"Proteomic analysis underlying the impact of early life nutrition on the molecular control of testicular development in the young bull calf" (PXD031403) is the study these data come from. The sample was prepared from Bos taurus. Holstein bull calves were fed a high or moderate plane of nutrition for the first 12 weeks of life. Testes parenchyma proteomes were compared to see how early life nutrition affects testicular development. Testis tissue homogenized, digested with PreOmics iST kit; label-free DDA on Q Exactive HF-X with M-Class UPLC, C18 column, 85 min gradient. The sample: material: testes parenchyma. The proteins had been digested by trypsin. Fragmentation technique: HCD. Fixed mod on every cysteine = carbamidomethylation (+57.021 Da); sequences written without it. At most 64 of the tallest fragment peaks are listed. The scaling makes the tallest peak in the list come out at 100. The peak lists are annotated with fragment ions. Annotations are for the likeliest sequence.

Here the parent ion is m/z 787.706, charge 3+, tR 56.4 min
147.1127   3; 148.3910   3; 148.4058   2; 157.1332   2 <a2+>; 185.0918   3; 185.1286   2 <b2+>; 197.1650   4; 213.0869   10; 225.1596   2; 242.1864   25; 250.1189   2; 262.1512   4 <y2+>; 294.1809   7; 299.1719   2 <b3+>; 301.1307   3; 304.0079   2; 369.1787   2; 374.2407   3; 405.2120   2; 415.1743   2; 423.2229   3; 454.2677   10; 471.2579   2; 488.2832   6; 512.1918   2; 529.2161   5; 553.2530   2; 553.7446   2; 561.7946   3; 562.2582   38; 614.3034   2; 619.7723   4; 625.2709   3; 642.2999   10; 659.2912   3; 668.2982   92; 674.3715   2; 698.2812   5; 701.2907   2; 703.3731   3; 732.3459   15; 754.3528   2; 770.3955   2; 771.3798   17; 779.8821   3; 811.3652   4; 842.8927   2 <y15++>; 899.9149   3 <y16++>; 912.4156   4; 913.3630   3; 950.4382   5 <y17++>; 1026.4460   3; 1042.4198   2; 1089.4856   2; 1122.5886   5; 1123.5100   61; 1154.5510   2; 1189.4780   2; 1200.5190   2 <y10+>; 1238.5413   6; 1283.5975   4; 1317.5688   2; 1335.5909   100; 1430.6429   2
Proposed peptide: LANYTNLSQGVVEHEEAEDSR
P(correct): 90%
Next best: none
Calculated monoisotopic mass: 2360.0880 Da | Backbone bonds with an ion: 7 of 20 | From protein: Solute carrier family 12 member 7 (SLC12A7, A0AAA9SNA1) | Protein positions: 159-179 | Organism: Bos taurus | Observed mass: 2360.096 Da | Residues whose order the peaks leave open: L1-A2, L7-V11, V12-D19, S20-R21